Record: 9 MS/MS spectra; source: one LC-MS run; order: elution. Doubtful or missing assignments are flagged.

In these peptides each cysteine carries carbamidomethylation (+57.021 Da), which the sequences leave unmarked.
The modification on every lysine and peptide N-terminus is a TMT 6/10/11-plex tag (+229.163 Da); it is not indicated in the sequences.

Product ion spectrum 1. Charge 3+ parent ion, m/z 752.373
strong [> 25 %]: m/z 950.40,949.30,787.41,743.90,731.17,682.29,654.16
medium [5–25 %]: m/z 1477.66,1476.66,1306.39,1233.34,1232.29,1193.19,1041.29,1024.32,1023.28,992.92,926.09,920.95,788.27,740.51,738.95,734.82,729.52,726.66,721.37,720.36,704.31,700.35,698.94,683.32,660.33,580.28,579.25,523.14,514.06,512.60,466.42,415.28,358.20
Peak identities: 654.16: y12++ | 682.29: b5 or y13++ | 949.30: y19++ or b8 | 787.41: y15++ | 579.25: y5 | 512.60: y9++ or b3 | 466.42: y4 | 1041.29: b19++ | 1023.28: y9 | 738.95: y14++ | 415.28: b2 | 1477.66: y14 isotope | 1476.66: y14 | 1024.32: y9 isotope | 580.28: y5 isotope | 920.95: y18++ | 1306.39: y12 | 358.20: b1
Hits:
  QGPP[Oxidation]GPP[Oxidation]GP[Oxidation]P[Oxidation]GPP[Oxidation]SFP[Oxidation]GPHR, probability 35%
  QGPP[Oxidation]GPP[Oxidation]GP[Oxidation]P[Oxidation]GP[Oxidation]PSFP[Oxidation]GPHR, probability 15%
  QGPP[Oxidation]GPP[Oxidation]GPP[Oxidation]GP[Oxidation]P[Oxidation]SFP[Oxidation]GPHR, probability 15%
Positional isomers that this scan does not fully resolve.
Observed mass: 2254.097 Da

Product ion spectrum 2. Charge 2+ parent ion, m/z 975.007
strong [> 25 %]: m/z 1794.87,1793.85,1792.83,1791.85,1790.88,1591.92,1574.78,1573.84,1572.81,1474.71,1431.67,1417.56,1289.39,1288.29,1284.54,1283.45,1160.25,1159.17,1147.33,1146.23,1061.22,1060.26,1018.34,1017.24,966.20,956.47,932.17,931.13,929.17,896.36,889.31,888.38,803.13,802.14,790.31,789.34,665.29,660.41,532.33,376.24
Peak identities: 376.24: y1 | 802.14: b4 | 1060.26: b6 | 532.33: y3 | 660.41: y4 | 888.38: y6 | 931.13: b5 | 1146.23: y8 | 1288.29: b8 | 1017.24: y7 | 789.34: y5 | 665.29: b3 | 1572.81: b11 | 1283.45: y9 | 1159.17: b7
Hits:
  QCFHEEVEQGVK selected as M+1, probability 99%
PTMs: only the fixed ones; Calculated mass: 1946.9926 Da; Intensity explained: 33%; Bond coverage: 8 of 11; Observed mass: 1947.999 Da (M+1 peak)

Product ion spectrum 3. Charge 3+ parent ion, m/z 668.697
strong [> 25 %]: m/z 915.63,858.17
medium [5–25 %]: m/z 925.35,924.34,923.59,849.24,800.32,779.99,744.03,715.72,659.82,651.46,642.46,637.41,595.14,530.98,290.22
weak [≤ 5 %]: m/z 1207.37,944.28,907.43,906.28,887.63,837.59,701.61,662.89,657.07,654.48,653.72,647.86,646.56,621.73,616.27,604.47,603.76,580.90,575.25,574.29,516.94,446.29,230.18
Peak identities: 858.17: b11++ | 915.63: b12++ | 642.46: b7-H2O++ | 290.22: y2 | 715.72: b8++ or y10++ | 595.14: b6++ | 651.46: b7++ | 849.24: b11-H2O++ | 530.98: b5++ | 744.03: b9++ | 800.32: b10++ | 837.59: y12++ | 575.25: y5 | 662.89: precursor-H2O+++ | 574.29: b3
Hits:
  TNEKEQLQGLN[Deamidated]DR, probability 98%
PTMs: deamidation on N11; Calculated mass: 2003.0689 Da; Intensity explained: 70%; Bond coverage: 10 of 12; Observed mass: 2003.069 Da

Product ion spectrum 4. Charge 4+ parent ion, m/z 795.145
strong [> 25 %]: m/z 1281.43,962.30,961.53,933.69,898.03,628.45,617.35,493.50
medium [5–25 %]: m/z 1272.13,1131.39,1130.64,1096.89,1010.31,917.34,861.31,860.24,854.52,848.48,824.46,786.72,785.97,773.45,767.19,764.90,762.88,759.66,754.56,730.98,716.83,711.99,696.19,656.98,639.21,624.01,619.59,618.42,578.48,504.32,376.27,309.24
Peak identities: 933.69: b18++ | 617.35: y4 | 962.30: b19++ | 1281.43: b26++ | 628.45: y11++ | 493.50: b8++ | 898.03: b17++ | 309.24: y4++ | 656.98: y12++ | 618.42: y4 isotope | 578.48: b10++ | 711.99: b13++ | 824.46: b16++ | 1131.39: b23++ | 376.27: y1 | 917.34: y7 | 504.32: y3 | 1272.13: b26-H2O++ | 1096.89: y22++ | 1010.31: b20++
Hits:
  GAP[Oxidation]GDRGEP[Oxidation]GPP[Oxidation]GPAGFAGPP[Oxidation]GADGQP[Oxidation]GAK, probability 35%
Observed mass: 3176.551 Da

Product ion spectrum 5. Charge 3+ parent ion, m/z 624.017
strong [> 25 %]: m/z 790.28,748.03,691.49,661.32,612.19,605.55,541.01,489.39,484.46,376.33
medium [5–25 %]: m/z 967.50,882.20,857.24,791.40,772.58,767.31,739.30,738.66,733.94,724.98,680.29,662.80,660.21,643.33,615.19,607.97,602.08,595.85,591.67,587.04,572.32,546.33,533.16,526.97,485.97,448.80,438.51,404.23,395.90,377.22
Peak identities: 605.55: b9++ | 748.03: b12++ | 484.46: b7++ | 691.49: b11++ | 376.33: y1 | 661.32: y4 | 541.01: b8++ | 790.28: y5 | 489.39: y2 | 662.80: b10++ | 448.80: b6++ | 767.31: b5 | 377.22: y1 isotope | 967.50: b7 | 395.90: y5++ | 546.33: y3 | 643.33: y4-H2O | 791.40: y5 isotope
Hits:
  HSEALEALEN[Deamidated]GIK, probability 98%
PTMs: deamidation on N10; Calculated mass: 1869.0249 Da; Intensity explained: 72%; Bond coverage: 8 of 12; Observed mass: 1869.029 Da

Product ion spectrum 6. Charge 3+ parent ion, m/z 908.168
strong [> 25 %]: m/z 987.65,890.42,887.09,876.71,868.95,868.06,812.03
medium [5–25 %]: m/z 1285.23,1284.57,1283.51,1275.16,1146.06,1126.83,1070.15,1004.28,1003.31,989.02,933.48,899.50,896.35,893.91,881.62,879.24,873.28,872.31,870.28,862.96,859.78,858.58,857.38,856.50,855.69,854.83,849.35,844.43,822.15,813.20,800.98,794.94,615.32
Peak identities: 868.95: y11++ or b11++ | 987.65: y7 | 890.42: y6 | 812.03: y10++ | 933.48: y12++ | 1070.15: y15++ | 1126.83: y16++ | 1146.06: b16++
Hits:
  LQIASDENYKDPTN[Deamidated]LQGK, probability 50%
  LQIASDENYKDPTNLQ[Deamidated]GK, probability 35%
Positional isomers that this scan does not fully resolve.
Observed mass: 2721.482 Da

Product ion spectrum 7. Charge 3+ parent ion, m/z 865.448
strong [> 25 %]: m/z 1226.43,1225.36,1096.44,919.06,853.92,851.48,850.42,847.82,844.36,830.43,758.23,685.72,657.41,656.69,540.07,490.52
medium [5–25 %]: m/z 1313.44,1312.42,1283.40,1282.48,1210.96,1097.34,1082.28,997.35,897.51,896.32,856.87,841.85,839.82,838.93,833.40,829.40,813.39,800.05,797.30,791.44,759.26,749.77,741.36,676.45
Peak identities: 685.72: y13++ | 758.23: y7 | 919.06: b15++ | 1096.44: b8 | 656.69: y12++ | 1282.48: b10 | 1283.40: b10 isotope | 896.32: b6 | 1097.34: b8 isotope | 749.77: y14++ | 759.26: y7 isotope | 797.30: b5 | 1082.28: b18++ | 997.35: b7 | 1312.42: y12 | 1313.44: y12 isotope | 1210.96: b21++
Hits:
  VPEIEVTVEGPNNNN[Deamidated]PQTSAVR, probability 35%
  VPEIEVTVEGPNNN[Deamidated]NPQTSAVR, probability 20%
  VPEIEVTVEGPNN[Deamidated]NNPQTSAVR, probability 20%
  VPEIEVTVEGPN[Deamidated]NNNPQTSAVR, probability 15%
Positional isomers that this scan does not fully resolve.
Observed mass: 2593.322 Da

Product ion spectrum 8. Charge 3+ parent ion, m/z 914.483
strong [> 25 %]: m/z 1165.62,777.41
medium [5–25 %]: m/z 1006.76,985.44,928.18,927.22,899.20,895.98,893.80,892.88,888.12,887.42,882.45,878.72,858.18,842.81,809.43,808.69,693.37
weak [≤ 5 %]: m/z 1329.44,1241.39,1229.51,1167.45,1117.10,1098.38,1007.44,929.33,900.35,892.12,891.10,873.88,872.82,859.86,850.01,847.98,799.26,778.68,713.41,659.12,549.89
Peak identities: 927.22: y7 | 878.72: y15++ | 928.18: y7 isotope | 985.44: b8 | 713.41: b5 | 1229.51: b10
Hits:
  EGAILSGQLMVGQSNVPHYQNLR selected as M+1, probability 50%
  EGAILSGQLMVGQSN[Deamidated]VPHYQNLR, probability 10%
The 1 Da shift has two readings: isotope or deamidation.
Observed mass: 2740.427 Da (M+1 peak)

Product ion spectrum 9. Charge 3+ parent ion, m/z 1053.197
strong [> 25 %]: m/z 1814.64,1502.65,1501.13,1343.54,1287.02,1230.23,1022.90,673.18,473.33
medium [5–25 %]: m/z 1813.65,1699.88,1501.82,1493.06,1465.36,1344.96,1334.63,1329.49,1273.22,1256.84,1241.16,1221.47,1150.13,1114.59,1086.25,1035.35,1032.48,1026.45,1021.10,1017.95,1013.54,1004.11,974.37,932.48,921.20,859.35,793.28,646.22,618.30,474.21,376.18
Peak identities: 1343.54: b19++ | 673.18: y8++ | 1287.02: b18++ | 473.33: y2 | 1814.64: b13 isotope | 1230.23: b17++ | 1813.65: b13 | 1150.13: b16++ | 1114.59: b15++ | 921.20: b6 | 793.28: b5 | 618.30: a4 | 1344.96: y8 | 474.21: y2 isotope | 646.22: b4 | 1032.48: b7-H2O | 1256.84: y17++ | 859.35: y5 | 1086.25: b14++ | 376.18: y1 | 974.37: y13++
Hits:
  YN[Ammonia-loss]GVFQECCQAEDKGACLLPK, probability 70%
Observed mass: 3156.569 Da

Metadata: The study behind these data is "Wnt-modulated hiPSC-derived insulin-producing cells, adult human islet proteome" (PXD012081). In terms of species, the sample is from Homo sapiens. Conditions of this sample: run type: fraction series; material: hiPSC-derived pancreatic endocrine cells and adult pancreatic islets (mixed in TMT pool); extract: basic pH reversed-phase peptide fraction. Digestion: trypsin. Recorded with CID fragmentation (instrument: Orbitrap Fusion). Low-resolution MS/MS; allow 0.5 m/z on fragment masses.